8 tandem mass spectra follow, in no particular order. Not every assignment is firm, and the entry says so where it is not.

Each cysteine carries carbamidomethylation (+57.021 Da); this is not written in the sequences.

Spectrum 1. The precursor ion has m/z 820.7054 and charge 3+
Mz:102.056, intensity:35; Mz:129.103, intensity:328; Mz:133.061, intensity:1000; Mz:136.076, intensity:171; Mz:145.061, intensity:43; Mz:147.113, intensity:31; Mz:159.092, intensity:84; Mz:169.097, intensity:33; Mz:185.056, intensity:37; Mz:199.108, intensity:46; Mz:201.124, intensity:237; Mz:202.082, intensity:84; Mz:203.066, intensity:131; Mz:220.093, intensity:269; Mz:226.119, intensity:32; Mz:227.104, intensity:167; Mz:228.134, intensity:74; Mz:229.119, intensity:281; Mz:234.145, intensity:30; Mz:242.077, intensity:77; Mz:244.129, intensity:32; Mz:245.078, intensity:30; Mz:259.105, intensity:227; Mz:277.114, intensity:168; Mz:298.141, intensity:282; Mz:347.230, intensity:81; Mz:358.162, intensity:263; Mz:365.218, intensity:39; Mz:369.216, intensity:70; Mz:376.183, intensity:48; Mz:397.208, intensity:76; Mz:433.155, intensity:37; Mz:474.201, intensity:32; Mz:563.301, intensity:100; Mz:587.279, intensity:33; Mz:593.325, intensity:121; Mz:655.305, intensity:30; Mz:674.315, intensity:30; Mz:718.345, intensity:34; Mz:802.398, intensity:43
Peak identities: no ion series assigned
Interpretation: not identified
Measured neutral mass: 2459.094 Da

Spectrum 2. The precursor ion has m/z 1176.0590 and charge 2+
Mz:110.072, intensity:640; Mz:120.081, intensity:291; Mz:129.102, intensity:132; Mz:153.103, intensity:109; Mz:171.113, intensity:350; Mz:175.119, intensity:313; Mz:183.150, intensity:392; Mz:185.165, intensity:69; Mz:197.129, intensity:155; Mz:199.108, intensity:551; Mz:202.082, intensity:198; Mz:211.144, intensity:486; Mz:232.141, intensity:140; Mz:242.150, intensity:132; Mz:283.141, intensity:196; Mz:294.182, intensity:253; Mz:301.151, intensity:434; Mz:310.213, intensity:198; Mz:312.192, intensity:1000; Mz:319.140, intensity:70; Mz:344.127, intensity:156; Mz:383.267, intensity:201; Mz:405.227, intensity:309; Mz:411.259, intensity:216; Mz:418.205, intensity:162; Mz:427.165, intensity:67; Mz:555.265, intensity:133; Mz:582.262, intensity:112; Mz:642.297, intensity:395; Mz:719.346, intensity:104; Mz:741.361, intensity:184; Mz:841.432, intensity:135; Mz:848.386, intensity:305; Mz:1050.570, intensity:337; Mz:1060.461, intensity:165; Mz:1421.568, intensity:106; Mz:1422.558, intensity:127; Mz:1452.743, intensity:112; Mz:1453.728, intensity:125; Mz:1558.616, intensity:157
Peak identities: no ion series assigned
Interpretation: unidentified
Measured neutral mass: 2350.103 Da

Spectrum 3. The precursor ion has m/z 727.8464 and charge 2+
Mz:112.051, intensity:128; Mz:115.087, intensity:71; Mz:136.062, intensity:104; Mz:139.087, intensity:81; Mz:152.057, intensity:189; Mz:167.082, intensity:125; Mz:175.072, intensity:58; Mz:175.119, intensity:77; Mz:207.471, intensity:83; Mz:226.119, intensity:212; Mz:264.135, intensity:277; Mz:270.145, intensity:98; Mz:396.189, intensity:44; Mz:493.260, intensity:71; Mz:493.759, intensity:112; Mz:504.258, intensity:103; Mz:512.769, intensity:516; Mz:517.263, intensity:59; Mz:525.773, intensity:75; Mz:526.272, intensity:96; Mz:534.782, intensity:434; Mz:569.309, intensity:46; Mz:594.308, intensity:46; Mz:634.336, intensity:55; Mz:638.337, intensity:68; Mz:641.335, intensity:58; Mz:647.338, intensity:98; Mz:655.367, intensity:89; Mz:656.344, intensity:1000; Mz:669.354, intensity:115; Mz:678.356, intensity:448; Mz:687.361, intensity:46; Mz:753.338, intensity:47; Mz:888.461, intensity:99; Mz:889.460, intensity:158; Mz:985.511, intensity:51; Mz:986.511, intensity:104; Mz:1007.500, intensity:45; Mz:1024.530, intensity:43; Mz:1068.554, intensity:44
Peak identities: 175.119 y1, 638.337 y6
Interpretation: QLASSNDTFASASR, probability 40%
Measured neutral mass: 1453.678 Da

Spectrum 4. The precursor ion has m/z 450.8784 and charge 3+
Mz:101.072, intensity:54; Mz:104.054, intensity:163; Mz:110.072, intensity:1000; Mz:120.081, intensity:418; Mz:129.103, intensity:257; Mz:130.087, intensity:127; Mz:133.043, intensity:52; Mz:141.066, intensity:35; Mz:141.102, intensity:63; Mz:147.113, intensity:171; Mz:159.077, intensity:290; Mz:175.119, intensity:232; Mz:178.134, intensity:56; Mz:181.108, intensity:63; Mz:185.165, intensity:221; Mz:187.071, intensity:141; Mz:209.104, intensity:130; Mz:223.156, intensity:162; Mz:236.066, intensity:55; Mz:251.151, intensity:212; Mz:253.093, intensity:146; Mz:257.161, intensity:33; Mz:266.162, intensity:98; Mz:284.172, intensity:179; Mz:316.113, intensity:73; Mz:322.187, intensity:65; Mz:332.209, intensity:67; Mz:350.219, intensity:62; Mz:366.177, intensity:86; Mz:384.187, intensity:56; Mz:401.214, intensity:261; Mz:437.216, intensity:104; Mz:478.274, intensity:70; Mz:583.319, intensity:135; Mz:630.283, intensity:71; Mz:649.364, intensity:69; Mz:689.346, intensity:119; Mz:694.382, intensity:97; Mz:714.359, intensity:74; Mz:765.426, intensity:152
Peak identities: 175.119 y1, 401.214 y3, 630.283 y6, 253.093 b2, 366.177 b3, 437.216 b4, 384.187 y3-NH3, 181.108 internal AH-CO, 209.104 internal AH, 223.156 internal HI-CO, 251.151 internal HI, 322.187 internal HIA, 110.072 imm H, 120.081 imm F
Interpretation: DHIAHFGGDPER, probability 90%
Modifications: none | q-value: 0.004 | Source protein: Carboxylesterase type B domain-containing protein (NCU04930, V5IPT2) | Residues: 212-223 | Measured neutral mass: 1349.613 Da

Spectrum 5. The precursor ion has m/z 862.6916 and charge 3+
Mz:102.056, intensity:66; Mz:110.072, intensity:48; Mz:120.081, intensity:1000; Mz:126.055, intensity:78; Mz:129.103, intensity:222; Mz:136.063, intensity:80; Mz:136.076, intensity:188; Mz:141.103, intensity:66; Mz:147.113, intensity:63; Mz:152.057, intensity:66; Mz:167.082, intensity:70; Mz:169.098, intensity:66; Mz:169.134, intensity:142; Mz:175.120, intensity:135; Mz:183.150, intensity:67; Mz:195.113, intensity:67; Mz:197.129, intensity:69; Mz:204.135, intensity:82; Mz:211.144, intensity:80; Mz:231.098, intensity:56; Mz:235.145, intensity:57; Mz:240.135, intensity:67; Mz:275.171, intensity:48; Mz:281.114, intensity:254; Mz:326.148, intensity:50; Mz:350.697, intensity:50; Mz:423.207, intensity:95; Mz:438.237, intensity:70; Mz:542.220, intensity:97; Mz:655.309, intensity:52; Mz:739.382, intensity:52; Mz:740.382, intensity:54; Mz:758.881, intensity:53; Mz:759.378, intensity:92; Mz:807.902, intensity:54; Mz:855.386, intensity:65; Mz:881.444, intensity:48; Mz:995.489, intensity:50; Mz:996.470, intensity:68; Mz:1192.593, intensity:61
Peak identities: no ion series assigned
Interpretation: unidentified
Measured neutral mass: 2585.053 Da

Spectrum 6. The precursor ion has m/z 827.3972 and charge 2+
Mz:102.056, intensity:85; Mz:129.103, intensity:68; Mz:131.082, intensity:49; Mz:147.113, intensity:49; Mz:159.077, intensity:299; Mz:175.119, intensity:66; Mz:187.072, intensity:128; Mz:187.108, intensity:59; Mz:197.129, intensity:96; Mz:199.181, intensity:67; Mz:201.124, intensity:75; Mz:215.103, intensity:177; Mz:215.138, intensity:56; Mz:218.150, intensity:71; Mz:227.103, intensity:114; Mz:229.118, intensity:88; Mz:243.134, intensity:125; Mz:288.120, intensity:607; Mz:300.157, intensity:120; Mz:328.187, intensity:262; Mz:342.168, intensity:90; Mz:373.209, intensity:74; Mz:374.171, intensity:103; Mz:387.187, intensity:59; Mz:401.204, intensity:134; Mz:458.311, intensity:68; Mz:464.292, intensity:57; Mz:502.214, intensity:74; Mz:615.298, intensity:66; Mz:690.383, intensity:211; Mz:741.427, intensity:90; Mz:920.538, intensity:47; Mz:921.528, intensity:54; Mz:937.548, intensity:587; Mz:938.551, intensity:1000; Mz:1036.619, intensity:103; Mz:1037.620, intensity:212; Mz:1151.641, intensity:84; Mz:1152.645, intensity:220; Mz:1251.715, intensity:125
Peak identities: no ion series assigned
Interpretation: no peptide assigned
Measured neutral mass: 1652.780 Da

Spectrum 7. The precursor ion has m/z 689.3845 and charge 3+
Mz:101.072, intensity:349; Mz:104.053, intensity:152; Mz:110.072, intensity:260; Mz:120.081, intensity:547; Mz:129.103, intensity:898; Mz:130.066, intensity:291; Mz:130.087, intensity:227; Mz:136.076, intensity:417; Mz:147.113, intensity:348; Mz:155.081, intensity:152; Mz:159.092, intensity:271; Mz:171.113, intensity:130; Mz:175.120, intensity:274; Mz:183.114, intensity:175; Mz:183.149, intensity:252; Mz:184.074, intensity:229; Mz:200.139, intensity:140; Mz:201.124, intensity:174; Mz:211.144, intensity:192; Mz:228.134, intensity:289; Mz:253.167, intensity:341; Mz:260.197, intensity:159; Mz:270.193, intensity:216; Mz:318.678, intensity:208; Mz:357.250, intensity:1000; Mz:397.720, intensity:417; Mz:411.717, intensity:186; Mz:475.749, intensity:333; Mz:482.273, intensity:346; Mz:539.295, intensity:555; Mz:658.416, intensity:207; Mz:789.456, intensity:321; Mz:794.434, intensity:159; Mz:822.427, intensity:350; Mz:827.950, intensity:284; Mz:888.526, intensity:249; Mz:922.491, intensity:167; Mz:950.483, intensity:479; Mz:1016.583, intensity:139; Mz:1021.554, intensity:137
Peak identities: no ion series assigned
Interpretation: no confident match
Measured neutral mass: 2065.132 Da

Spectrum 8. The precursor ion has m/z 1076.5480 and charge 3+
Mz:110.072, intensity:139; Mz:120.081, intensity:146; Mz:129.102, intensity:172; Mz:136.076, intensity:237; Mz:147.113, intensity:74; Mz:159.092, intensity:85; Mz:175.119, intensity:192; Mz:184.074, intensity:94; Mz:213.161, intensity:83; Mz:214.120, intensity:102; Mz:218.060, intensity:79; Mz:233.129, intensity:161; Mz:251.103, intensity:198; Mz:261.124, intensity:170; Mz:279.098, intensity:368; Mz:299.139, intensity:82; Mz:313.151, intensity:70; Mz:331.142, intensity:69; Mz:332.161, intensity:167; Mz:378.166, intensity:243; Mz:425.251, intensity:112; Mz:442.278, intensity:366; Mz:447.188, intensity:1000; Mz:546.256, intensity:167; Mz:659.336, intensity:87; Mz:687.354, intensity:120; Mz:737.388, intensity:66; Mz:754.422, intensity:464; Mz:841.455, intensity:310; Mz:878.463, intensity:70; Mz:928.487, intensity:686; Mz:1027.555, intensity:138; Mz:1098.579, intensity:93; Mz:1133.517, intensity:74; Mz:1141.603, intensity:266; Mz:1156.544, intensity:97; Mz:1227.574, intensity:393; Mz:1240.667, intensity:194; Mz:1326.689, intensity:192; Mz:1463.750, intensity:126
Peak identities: no ion series assigned
Interpretation: unknown
Measured neutral mass: 3226.622 Da

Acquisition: The specimen is from Neurospora crassa. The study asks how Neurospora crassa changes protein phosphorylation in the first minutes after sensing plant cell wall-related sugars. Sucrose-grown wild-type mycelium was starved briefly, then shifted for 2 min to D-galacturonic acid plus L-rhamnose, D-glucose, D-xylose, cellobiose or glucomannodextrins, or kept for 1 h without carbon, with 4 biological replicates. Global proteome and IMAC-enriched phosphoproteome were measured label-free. Protease used: trypsin. For these measurements the instrument was Q Exactive.